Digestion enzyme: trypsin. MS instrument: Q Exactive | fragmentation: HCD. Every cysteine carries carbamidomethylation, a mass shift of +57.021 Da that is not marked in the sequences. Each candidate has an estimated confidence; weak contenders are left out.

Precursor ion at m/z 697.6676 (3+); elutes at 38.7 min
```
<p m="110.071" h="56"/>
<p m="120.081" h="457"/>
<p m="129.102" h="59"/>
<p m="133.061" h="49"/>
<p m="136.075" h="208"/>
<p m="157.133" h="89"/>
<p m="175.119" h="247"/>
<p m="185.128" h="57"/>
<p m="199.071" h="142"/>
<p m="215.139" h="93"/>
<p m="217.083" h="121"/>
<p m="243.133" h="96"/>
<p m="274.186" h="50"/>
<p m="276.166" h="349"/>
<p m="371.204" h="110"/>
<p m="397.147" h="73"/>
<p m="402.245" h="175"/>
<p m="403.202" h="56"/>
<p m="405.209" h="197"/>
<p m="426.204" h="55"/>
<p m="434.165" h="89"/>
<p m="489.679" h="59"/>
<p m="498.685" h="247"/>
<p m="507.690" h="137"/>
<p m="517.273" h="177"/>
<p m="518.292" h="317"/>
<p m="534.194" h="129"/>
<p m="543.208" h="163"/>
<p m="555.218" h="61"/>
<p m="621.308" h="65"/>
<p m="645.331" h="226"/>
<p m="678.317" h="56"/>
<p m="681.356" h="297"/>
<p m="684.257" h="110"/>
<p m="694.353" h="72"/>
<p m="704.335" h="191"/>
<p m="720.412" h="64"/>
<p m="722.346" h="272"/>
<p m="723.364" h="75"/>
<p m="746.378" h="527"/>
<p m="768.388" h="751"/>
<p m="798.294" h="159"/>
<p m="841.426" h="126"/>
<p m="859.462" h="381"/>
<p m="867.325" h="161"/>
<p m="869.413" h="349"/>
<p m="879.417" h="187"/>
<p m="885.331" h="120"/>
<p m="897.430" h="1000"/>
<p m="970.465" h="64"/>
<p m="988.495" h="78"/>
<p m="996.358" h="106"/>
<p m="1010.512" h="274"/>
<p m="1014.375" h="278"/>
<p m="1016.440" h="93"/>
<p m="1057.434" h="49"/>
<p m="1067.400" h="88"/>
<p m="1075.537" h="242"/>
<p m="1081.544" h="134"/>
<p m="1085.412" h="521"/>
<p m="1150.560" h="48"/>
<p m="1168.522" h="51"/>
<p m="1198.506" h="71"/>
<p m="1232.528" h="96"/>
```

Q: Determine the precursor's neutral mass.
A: The calculation (m/z − 1.00728) × 3 returns 2089.981 Da.

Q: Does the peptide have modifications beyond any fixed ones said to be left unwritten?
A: Yes, as follows: oxidation on M8.

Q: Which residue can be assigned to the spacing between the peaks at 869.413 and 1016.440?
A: The step is 147.027; methionine (M) with oxidation has residue mass 147.035 and matches it.

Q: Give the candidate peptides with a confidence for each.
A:
* RVDYSTFM[+15.9949]SELTQDQVR (confidence 0.99)

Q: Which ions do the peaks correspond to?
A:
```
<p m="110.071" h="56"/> [n/a]
<p m="120.081" h="457"/> [b2-NH3++]
<p m="129.102" h="59"/> [n/a]
<p m="133.061" h="49"/> [n/a]
<p m="136.075" h="208"/> [imm Y]
<p m="157.133" h="89"/> [n/a]
<p m="175.119" h="247"/> [y1+]
<p m="185.128" h="57"/> [n/a]
<p m="199.071" h="142"/> [n/a]
<p m="215.139" h="93"/> [n/a]
<p m="217.083" h="121"/> [n/a]
<p m="243.133" h="96"/> [n/a]
<p m="274.186" h="50"/> [y2+]
<p m="276.166" h="349"/> [n/a]
<p m="371.204" h="110"/> [b3+]
<p m="397.147" h="73"/> [n/a]
<p m="402.245" h="175"/> [y3+]
<p m="403.202" h="56"/> [n/a]
<p m="405.209" h="197"/> [n/a]
<p m="426.204" h="55"/> [b7-H2O++]
<p m="434.165" h="89"/> [n/a]
<p m="489.679" h="59"/> [n/a]
<p m="498.685" h="247"/> [n/a]
<p m="507.690" h="137"/> [n/a]
<p m="517.273" h="177"/> [y4+]
<p m="518.292" h="317"/> [n/a]
<p m="534.194" h="129"/> [n/a]
<p m="543.208" h="163"/> [n/a]
<p m="555.218" h="61"/> [n/a]
<p m="621.308" h="65"/> [n/a]
<p m="645.331" h="226"/> [y5+]
<p m="678.317" h="56"/> [n/a]
<p m="681.356" h="297"/> [n/a]
<p m="684.257" h="110"/> [n/a]
<p m="694.353" h="72"/> [a6+]
<p m="704.335" h="191"/> [b6-H2O+]
<p m="720.412" h="64"/> [n/a]
<p m="722.346" h="272"/> [b6+]
<p m="723.364" h="75"/> [n/a]
<p m="746.378" h="527"/> [y6+]
<p m="768.388" h="751"/> [n/a]
<p m="798.294" h="159"/> [n/a]
<p m="841.426" h="126"/> [n/a]
<p m="859.462" h="381"/> [y7+]
<p m="867.325" h="161"/> [n/a]
<p m="869.413" h="349"/> [b7+]
<p m="879.417" h="187"/> [n/a]
<p m="885.331" h="120"/> [n/a]
<p m="897.430" h="1000"/> [n/a]
<p m="970.465" h="64"/> [n/a]
<p m="988.495" h="78"/> [n/a]
<p m="996.358" h="106"/> [n/a]
<p m="1010.512" h="274"/> [n/a]
<p m="1014.375" h="278"/> [n/a]
<p m="1016.440" h="93"/> [b8+]
<p m="1057.434" h="49"/> [n/a]
<p m="1067.400" h="88"/> [n/a]
<p m="1075.537" h="242"/> [y9+]
<p m="1081.544" h="134"/> [n/a]
<p m="1085.412" h="521"/> [n/a]
<p m="1150.560" h="48"/> [n/a]
<p m="1168.522" h="51"/> [b10-CH4SO+]
<p m="1198.506" h="71"/> [n/a]
<p m="1232.528" h="96"/> [b10+]
```

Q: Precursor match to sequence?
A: Theoretical m/z = 697.6652, thus error = +3.4 ppm.

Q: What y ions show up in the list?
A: y1, y2, y3, y4, y5, y6, y7 and y9.